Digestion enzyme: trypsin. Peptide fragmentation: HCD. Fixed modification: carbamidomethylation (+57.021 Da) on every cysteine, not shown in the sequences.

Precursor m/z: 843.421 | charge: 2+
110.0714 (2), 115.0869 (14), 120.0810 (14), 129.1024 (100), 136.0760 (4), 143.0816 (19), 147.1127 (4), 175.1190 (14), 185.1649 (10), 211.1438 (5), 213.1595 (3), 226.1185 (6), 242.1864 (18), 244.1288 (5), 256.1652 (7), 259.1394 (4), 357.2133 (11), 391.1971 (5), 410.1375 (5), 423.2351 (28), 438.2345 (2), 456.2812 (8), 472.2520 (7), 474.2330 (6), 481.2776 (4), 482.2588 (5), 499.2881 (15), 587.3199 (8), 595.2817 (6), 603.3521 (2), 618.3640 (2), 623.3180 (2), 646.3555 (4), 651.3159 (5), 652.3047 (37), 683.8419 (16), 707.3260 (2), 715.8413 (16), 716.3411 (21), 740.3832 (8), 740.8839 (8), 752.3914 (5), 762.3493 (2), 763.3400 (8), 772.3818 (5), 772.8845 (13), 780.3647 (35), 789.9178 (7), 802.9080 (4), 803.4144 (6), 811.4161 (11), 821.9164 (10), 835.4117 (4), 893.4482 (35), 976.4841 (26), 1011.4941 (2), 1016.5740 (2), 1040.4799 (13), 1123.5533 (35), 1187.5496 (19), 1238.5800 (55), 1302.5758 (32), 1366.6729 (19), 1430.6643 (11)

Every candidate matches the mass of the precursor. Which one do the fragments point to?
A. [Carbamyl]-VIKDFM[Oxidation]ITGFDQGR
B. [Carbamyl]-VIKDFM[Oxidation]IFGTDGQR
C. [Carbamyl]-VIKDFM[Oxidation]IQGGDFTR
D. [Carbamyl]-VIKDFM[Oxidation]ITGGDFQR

[Carbamyl]-VIKDFM[Oxidation]IQGGDFTR, option C. Number of matched b and y ions: 13 for A, 13 for B, 16 for C and 13 for D.

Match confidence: fairly high, 90%
Fragment annotation: y1 at 175.12; y3 at 423.24; y5 at 595.28; y6 at 652.30; y7 at 780.36; y8 at 893.45; y9 at 1040.48; y10 at 1187.55; y11 at 1302.58; y12 at 1430.66; y12^2 at 715.84; y13^2 at 772.38; b1 at 143.08; b2 at 256.17; b4 at 499.29; b5 at 646.36; y2-NH3 at 259.14; y7-H2O at 762.35; y7-NH3 at 763.34; y9-CH4SO at 976.48; y10-CH4SO at 1123.55; y11-CH4SO at 1238.58; y12-CH4SO at 1366.67; y12-CH4SO^2 at 683.84; y12-NH3^2 at 707.33; y13-CH4SO^2 at 740.38; b4-H2O at 481.28; b4-NH3 at 482.26; a1 at 115.09; a5 at 618.36; p-CH4SO^2 at 811.42; internal-IK at 242.19; internal-KD at 244.13; internal-IKD at 357.21; internal-KDF at 391.20; internal-DFM[Oxidation] at 410.14; F immonium at 120.08; y12^2 13C at 716.34; y13-CH4SO^2 13C at 740.88